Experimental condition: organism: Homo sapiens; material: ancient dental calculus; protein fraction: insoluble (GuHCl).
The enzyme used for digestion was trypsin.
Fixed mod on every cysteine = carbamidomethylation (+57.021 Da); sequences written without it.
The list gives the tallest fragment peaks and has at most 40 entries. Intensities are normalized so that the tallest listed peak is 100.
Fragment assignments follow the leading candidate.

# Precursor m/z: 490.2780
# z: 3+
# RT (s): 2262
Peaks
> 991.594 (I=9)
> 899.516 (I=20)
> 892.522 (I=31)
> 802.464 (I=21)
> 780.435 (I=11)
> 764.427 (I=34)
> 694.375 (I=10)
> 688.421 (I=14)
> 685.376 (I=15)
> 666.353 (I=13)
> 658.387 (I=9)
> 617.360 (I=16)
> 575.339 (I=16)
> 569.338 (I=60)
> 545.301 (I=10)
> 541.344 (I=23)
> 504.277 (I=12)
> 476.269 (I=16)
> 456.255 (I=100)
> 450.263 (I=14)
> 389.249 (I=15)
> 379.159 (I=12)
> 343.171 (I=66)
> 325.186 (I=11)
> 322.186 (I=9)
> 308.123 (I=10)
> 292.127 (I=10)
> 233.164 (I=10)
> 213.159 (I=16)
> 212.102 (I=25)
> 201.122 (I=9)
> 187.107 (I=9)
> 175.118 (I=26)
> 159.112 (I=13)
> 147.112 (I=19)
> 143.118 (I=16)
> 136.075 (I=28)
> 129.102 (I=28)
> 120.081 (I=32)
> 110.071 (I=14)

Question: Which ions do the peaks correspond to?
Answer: y1 175.118, y3 389.249, y4 504.277, y5 617.360, y6 764.427, y7 892.522, y8 991.594, y12²⁺ 685.376, b2 187.107, a2 159.112, GYA internal 292.127, SGY internal 308.123, SGYA internal 379.159, imm(F) 120.081, imm(Y) 136.075

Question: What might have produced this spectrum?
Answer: VSGYAVKFIDLTR
ID confidence: secure, 99%

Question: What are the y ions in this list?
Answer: y1, y3, y4, y5, y6, y7, y8 and y12.

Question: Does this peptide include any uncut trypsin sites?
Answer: Missed cleavage count: 1; located after K7.

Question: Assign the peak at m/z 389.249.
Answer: Assignment for m/z 389.249: y3, i.e. the last 3 residues (LTR), charge 1+.

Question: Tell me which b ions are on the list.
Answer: b2.